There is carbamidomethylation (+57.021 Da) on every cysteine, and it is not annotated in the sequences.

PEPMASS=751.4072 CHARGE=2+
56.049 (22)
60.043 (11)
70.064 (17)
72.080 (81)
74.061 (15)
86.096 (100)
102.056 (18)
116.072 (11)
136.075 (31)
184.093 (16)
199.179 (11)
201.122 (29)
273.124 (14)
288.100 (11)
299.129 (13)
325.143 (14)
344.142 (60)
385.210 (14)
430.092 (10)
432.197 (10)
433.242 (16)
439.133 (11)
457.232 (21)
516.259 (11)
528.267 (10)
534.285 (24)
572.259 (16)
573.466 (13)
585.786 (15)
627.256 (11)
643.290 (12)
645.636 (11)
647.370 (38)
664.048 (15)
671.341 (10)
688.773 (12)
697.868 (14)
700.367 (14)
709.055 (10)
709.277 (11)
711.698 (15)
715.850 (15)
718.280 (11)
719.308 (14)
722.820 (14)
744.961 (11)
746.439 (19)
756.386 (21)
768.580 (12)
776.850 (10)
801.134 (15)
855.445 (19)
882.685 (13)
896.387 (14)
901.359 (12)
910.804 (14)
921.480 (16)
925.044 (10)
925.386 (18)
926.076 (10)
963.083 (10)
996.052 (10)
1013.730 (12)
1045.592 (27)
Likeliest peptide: DLDLDALVLTGTGAK, probability 0.99
PTMs: none; Chemical formula: C65H112N16O24; Calculated monoisotopic mass: 1500.8035 Da; Share of listed intensity explained: 43%; Protein match: Hydrolase (mhpC, I3R833); Location: 112-126; Neutral mass: 1500.800 Da; Order not shown by the fragments: D1-D3, G11-K15
Labelled peaks: imm. V = 72.08 | imm. T = 74.06 | imm. L/I = 86.10 | a2 = 201.12 | b3 = 344.14 | y5 = 433.24 | b4 = 457.23 | y6 = 534.29 | b5 = 572.26 | b6 = 643.29 | y7 = 647.37 | y8 = 746.44 | b7 = 756.39 | b8 = 855.45 | y11 = 1045.59

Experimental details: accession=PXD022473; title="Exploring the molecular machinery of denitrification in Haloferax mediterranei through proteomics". Origin (species): Haloferax mediterranei ATCC 33500. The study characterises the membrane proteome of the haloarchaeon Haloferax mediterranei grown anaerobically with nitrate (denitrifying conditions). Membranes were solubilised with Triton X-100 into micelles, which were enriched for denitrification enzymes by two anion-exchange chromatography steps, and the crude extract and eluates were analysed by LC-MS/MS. Sample conditions: strain: R-4 (ATCC 33500); material: membrane fraction (detergent micelles); genotype: wild type; treatment: anaerobic with 50 mM nitrate (denitrifying); time: 6 days anaerobic incubation; medium: 20% salt water with 0.5% yeast extract; extract: Triton X-100 solubilised membrane proteins; method: reversed-phase peptide LC, positive ESI QTOF, Auto MS/MS. Enzyme used for proteolysis: trypsin. Fragmentation was carried out by CID.